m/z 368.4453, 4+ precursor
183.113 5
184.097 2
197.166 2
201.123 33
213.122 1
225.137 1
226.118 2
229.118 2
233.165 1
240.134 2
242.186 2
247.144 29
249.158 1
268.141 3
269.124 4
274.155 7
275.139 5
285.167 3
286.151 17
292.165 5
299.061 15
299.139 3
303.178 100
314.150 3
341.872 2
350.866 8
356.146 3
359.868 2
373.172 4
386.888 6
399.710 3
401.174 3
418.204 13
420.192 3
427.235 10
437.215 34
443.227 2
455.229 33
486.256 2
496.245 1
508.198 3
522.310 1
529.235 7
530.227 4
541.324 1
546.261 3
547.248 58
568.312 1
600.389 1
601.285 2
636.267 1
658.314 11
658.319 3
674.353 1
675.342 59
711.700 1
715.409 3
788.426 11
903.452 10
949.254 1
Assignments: 201.12 -> int(LD-CO) | 229.12 -> int(LD) | 242.19 -> int(LK) | 274.16 -> b2-H2O | 275.14 -> b2-NH3 | 285.17 -> y2-H2O | 286.15 -> y2-NH3 | 292.17 -> b2 | 303.18 -> y2 | 373.17 -> int(KEN(deam)) | 401.17 -> y3-NH3 | 418.20 -> y3 | 427.24 -> a3 | 437.22 -> b3-H2O | 443.23 -> y7-H2O++ | 455.23 -> b3 | 486.26 -> int(DLKE) | 529.24 -> y4-H2O | 547.25 -> y4 | 568.31 -> b4 | 658.31 -> y5-NH3 | 675.34 -> y5 | 788.43 -> y6 | 903.45 -> y7
Peptide: KYYLDLKEN(deam)QR (confident, 99%)
Intensity explained: 77%
Order not shown by the fragments: K1-Y2, Q10-R11

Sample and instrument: The sample was sourced from Homo sapiens. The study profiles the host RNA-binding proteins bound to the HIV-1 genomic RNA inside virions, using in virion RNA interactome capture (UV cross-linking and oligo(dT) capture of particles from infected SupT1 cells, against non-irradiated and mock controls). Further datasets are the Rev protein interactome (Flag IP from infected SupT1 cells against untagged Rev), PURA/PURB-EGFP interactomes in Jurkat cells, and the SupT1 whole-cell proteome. Sample conditions: strain: Jurkat Flp-In T-REx; material: GFP-trap immunoprecipitate from cell lysate. The peptides come from proteins digested with trypsin. The spectra were recorded on Q Exactive. Peaks come from MaxQuant's processed lists, in which most multiply charged fragments are given as 1+.